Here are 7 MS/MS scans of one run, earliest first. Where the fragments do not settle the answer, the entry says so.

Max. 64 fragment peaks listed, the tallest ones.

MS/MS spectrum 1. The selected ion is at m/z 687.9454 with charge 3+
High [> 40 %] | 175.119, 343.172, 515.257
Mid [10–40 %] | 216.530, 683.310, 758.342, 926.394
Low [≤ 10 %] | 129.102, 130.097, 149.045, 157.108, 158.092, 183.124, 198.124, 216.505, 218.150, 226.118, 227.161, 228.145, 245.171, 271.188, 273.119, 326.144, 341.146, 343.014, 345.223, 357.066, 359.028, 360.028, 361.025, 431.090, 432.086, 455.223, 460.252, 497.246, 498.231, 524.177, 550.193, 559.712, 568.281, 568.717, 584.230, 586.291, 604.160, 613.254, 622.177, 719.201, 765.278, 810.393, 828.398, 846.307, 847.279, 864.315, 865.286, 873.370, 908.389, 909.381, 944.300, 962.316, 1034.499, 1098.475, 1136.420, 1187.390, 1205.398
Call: unassigned
Measured neutral mass: 2060.814 Da

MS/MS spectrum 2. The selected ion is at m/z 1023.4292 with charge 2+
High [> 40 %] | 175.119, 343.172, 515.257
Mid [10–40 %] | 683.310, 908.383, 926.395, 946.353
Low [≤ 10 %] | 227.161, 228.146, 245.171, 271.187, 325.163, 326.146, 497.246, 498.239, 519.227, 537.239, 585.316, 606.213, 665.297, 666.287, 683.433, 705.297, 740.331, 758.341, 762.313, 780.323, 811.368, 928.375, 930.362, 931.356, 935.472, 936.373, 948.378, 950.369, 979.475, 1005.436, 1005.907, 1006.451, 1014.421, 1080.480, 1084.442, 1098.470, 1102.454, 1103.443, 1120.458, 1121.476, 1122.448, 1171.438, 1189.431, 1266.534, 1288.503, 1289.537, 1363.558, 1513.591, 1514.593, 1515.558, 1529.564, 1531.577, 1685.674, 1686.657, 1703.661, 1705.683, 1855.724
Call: RADPQDGADPQDGADPQDR + a sodium ion in place of a proton (+21.982 Da) (site open) (confidence 90%)
Protein: Germ cell nuclear acidic protein (Gcna, A0A1D9BZF0) | Measured neutral mass: 2044.844 Da
Matched peaks:
mz,ion
343.17,b3
515.26,y4
175.12,y1
926.40,b9
683.31,b6
908.38,b9-H2O
1120.46,y10
497.25,y4-H2O
758.34,y7
606.21,int(PQD(+21.98)GAD)
1102.45,y10-H2O
1103.44,y10-NH3
326.15,b3-NH3
1005.44,b10-H2O
1014.42,precursor-H2O 2+
1514.59,b15-H2O 13C
1513.59,b15-H2O
1685.67,y16-H2O
1288.50,b12
811.37,b8
228.15,b2
936.37,b18 2+
666.29,b6-NH3
1363.56,y13
665.30,b6-H2O
1686.66,y16-NH3
325.16,b3-H2O
740.33,b7

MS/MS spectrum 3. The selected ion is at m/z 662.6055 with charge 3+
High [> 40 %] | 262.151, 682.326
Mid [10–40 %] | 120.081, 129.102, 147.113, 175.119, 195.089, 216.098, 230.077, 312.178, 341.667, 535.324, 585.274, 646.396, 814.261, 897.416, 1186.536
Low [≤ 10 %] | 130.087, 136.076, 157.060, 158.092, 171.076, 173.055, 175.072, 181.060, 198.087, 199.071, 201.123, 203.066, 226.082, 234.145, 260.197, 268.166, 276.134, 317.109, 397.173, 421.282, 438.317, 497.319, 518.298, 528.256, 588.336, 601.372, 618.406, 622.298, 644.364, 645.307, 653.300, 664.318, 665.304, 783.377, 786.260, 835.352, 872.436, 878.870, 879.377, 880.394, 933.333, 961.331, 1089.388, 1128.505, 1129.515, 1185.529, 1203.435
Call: unidentified
Measured neutral mass: 1984.795 Da

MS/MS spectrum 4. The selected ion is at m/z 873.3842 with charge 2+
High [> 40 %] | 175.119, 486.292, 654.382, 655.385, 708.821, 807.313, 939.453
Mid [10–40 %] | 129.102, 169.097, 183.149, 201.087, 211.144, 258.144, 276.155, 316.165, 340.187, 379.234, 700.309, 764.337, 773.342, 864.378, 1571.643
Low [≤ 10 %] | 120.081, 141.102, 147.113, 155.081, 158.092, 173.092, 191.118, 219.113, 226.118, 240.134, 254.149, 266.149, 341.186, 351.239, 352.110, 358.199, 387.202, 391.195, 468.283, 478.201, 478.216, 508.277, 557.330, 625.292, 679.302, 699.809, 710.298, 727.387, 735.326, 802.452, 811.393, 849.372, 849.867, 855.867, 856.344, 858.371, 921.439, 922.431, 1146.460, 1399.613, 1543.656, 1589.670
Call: AEEPGVSDQSVFSSER with a sodium ion in place of a proton (+21.982 Da); the site is not settled (confidence 40%)
Measured neutral mass: 1744.754 Da
Matched peaks:
mz,ion
175.12,y1
807.31,b8
939.45,y8
773.34,y14 2+
864.38,precursor-H2O 2+
201.09,b2
764.34,y14-H2O 2+
1571.64,b15
173.09,a2
625.29,y5
811.39,y7
120.08,immonium F
922.43,y8-NH3
1543.66,a15
391.20,y3
158.09,y1-NH3
352.11,b3
254.15,int(PGV)
921.44,y8-H2O

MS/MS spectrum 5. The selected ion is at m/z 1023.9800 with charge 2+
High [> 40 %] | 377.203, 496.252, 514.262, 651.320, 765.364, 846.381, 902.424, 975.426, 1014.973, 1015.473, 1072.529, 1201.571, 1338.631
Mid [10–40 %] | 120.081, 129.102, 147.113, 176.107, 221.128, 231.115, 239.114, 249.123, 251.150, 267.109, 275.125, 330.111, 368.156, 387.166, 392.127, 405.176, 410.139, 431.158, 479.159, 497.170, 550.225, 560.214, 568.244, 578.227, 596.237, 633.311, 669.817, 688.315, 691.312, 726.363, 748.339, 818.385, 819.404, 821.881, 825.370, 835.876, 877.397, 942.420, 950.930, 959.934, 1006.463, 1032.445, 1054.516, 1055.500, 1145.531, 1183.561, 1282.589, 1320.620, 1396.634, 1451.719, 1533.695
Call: FTC[+58.0055]SVLHEGLHNHHTEK (confidence 90%)
Measured neutral mass: 2045.945 Da
Matched peaks:
mz,ion
514.26,y4
1338.63,y11
1015.47,precursor-NH3 2+
1072.53,y9
377.20,y3
1201.57,y10
496.25,y4-H2O
651.32,y5
975.43,b8
765.36,y6
902.42,y7
1014.97,precursor-H2O 2+
846.38,b7
249.12,b2
578.23,b5-H2O
1451.72,y12
120.08,immonium F
239.11,int(HT)
479.16,b4-H2O
1533.70,b13
497.17,b4
1145.53,b10
568.24,a5
392.13,b3-H2O
221.13,a2
669.82,y11 2+
950.93,b16 2+
147.11,y1
818.39,a7
1183.56,y10-H2O
1396.63,b12
1055.50,y9-NH3
275.13,int(HH)
596.24,b5
1032.45,b9
1320.62,y11-H2O
726.36,y12 2+
819.40,y14 2+
410.14,b3
1282.59,b11
129.10,y1-H2O
231.12,b2-H2O
251.15,int(LH)
877.40,b15-H2O 2+
368.16,int(HTE)
691.31,b6-H2O
633.31,y5-H2O
267.11,int(HE)
748.34,y6-NH3
1054.52,y9-H2O
835.88,b14 2+

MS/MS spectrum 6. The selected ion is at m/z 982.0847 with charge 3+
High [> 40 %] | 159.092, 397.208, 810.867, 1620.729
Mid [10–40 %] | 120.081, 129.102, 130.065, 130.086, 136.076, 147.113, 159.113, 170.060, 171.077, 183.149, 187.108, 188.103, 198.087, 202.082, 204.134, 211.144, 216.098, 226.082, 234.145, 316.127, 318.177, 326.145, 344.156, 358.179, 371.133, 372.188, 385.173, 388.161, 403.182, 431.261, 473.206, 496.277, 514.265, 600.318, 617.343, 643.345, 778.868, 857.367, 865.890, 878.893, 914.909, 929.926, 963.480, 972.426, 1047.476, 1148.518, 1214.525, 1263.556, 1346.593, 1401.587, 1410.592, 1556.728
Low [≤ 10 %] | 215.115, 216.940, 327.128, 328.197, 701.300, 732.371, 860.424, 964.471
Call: SNWEAGNTFTC(+58.01)SVLHEGLHNHHTEK and a calcium ion in place of two protons (+37.947 Da), position not fixed by the fragments (confidence 40%)
Measured neutral mass: 2943.232 Da
Matched peaks:
mz,ion
159.09,immonium W
202.08,b2
147.11,y1
129.10,y1-H2O
388.16,b3
1214.53,y21 2+
120.08,immonium F
514.27,y4
371.13,b3-NH3
130.09,y1-NH3

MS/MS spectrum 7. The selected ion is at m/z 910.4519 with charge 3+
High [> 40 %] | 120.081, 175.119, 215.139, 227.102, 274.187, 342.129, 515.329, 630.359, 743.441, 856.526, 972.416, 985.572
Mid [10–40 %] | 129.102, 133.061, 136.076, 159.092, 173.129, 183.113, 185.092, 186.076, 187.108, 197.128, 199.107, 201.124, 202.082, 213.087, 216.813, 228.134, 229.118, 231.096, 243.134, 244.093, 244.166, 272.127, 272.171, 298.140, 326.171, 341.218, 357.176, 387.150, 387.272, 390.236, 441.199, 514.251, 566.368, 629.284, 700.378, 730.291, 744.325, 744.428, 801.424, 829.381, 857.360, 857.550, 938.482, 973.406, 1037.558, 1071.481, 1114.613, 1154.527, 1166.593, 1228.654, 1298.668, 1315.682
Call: LEDK(+27.99)DDLDVTELSNEELLDQLVR (confidence 90%)
Elemental formula: C115H189N29O47 | Protein: Lamina-associated polypeptide 2, isoforms alpha/zeta (Tmpo, Q61033) | Measured neutral mass: 2728.334 Da
Matched peaks:
mz,ion
630.36,y5
175.12,y1
515.33,y4
743.44,y6
856.53,y7
985.57,y8
972.42,b8
215.14,a2
274.19,y2
243.13,b2
1315.68,y11
1228.65,y10
387.27,y3
213.09,int(TE-H2O)
341.22,int(QLV)
1114.61,y9
231.10,int(TE)
244.09,int(NE)
201.12,int(VT)
183.11,int(VT-H2O)
229.12,int(DL)
1071.48,b9
1298.67,y11-NH3
387.15,int(DK(+27.99)D)
514.25,b4
1154.53,b10-H2O
173.13,int(VT-CO)
202.08,int(SN)
629.28,b5
357.18,int(LDQ)

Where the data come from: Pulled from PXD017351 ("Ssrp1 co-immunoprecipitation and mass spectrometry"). Source organism: Mus musculus. The study asks how the histone H2A/H2B chaperone FACT silences endogenous retroviruses in mouse embryonic stem cells. To find Ssrp1 interaction partners, HA-tagged Ssrp1 was immunoprecipitated from mouse embryonic stem cells and compared with cells expressing the HA tag alone. Experimental condition: strain: E14 embryonic stem cells; material: cells; treatment: control: 3HA tag only (empty pCAG-3HA); extract: anti-HA immunoprecipitation. Peptides were generated by digestion with trypsin. MS2 spectra: HCD, acquired on Q Exactive.